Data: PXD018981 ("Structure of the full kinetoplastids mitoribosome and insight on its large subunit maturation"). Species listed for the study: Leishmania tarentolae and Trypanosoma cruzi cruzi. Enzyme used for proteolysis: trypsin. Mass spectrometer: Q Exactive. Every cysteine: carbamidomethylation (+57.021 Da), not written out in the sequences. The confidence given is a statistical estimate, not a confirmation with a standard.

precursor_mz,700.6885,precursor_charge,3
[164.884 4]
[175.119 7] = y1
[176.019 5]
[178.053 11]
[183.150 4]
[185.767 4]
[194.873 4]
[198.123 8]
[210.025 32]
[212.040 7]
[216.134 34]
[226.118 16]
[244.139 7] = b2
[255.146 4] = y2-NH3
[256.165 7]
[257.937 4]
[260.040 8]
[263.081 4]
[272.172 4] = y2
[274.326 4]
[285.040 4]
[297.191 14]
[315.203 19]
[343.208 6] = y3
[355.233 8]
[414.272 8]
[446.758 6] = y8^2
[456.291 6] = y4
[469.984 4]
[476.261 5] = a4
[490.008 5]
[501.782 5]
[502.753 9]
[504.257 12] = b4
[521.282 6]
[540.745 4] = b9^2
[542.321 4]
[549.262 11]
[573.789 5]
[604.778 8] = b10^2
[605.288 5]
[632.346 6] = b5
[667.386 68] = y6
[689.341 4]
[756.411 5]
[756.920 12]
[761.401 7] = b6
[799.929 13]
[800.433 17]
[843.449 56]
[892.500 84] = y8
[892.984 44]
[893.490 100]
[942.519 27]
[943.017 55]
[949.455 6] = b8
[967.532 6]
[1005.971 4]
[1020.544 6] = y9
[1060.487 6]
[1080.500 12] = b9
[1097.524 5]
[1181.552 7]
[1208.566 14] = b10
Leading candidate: RSPYKEMGMQPQPNLAPR
Chance of being right: 99%
Close rivals: none found
Precursor mass error: +1.5 ppm
Bonds covered: 12 of 17
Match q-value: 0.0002
Order taken from the database: R1-S2, P3-Y4, M7-G8, P11-Q12, P13-N14